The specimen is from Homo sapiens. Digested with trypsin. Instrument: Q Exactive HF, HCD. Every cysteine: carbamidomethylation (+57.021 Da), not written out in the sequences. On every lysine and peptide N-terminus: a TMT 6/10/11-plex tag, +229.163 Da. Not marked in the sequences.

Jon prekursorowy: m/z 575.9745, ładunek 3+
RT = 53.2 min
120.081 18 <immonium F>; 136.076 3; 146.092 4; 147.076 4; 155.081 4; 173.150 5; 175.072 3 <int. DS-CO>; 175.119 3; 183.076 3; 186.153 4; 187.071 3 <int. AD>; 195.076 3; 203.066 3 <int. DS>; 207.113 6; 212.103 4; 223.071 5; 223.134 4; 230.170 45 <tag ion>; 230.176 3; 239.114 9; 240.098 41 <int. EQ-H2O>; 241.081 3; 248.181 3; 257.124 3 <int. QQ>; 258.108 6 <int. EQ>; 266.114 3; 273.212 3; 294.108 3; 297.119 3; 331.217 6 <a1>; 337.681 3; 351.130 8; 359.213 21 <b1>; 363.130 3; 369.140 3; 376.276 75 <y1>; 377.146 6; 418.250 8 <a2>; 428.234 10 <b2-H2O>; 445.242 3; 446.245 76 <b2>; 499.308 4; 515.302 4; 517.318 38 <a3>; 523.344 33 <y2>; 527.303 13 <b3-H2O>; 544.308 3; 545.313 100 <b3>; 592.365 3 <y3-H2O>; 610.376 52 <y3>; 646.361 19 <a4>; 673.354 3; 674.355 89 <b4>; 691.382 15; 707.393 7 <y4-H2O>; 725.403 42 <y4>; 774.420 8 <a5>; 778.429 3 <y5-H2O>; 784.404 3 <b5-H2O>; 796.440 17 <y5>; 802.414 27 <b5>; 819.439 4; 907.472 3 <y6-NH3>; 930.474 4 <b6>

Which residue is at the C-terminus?
Lysine, written K.

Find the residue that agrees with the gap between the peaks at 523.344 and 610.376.
Difference 87.032, in line with serine (S) (residue mass 87.032).

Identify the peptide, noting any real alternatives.
ESVEQQADSFK
Estimated probability: 0.99
Other possibilities: none in contention

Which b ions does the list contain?
b1, b2, b3, b4, b5 and b6.

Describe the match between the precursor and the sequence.
m/z (calc) = 575.9735; error = +1.7 ppm.

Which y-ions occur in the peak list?
y1, y2, y3, y4 and y5.

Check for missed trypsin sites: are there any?
It has none.